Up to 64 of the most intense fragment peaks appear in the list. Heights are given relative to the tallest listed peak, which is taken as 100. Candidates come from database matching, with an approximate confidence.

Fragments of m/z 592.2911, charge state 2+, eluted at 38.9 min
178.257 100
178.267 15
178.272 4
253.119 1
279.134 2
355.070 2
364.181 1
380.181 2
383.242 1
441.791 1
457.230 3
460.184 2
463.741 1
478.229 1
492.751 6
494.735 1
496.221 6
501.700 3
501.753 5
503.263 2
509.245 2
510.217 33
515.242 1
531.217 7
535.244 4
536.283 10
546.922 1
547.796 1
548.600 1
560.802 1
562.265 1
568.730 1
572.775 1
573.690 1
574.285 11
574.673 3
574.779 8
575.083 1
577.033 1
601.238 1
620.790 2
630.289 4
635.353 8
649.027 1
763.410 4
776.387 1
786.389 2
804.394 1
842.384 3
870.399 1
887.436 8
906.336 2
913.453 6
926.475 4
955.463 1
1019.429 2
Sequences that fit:
1. EQYGAVRTPY 99%
Mods: none; Elemental formula: C53H78N14O17; Precursor error: +0.6 ppm; Explained intensity: 22%; Cleavages seen: 7 of 9; Observed mass: 1182.568 Da
Peak labels: y4 (536.283); y5 (635.353); b8-H2O (887.436); b5-H2O (531.217); b9-H2O^2 (492.751); b9^2 (501.753); y7 (763.410); b6-H2O (630.289); y8 (926.475); y3 (380.181); b4-H2O (460.184); y2 (279.134); b7-H2O (786.389); y8^2 (463.741); b7 (804.394)

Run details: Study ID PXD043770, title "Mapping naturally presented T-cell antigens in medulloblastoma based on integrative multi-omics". Species of origin: Homo sapiens. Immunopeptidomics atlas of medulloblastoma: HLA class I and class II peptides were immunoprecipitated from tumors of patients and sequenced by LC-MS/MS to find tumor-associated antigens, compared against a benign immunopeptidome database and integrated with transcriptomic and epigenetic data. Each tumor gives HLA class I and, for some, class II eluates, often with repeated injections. The sample: material: brain tumor tissue; clinical group: medulloblastoma; extract: HLA class I immunoprecipitation (W6/32). Digestion enzyme: none used. Recorded with CID fragmentation (instrument: Orbitrap Fusion Lumos).